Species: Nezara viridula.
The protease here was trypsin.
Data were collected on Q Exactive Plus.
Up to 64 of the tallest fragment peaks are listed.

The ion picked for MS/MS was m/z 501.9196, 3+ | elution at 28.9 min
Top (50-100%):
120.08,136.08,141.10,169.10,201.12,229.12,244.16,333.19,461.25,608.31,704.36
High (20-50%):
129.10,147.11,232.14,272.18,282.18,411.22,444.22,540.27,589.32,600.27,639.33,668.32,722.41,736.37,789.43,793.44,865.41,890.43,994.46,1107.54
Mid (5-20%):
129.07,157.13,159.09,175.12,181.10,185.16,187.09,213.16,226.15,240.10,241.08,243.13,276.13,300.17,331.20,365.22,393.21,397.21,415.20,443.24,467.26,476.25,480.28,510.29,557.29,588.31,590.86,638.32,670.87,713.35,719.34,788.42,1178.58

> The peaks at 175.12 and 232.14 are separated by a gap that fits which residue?
gap=57.02; residue=glycine (G); residue mass=57.02

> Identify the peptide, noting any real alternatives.
VEPALEEQFQTGR (prob. 99%)

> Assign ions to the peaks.
175.12: y1+
232.14: y2+
333.19: y3+
461.25: y4+
608.31: y5+
736.37: y6+
865.41: y7+
994.46: y8+
1107.54: y9+
1178.58: y10+
638.32: y11++
229.12: b2+
397.21: b4+
510.29: b5+
639.33: b6+
443.24: y4-H2O+
444.22: y4-NH3+
719.34: y6-NH3+
201.12: a2+
141.10: internal PA-CO
169.10: internal PA
243.13: internal LE
276.13: internal QF
282.18: internal PAL
411.22: internal EPAL
540.27: internal PALEE
668.32: internal PALEEQ
120.08: Imm-F

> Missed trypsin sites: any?
No missed sites.

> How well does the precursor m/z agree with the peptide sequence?
That is an error of +0.3 ppm, since the calculated m/z is 501.9195.

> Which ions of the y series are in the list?
y1, y2, y3, y4, y5, y6, y7, y8, y9, y10 and y11.

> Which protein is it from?
40S ribosomal protein S8 (NEZAVI_LOCUS12249, A0A9P0HL02), residues 162 to 174.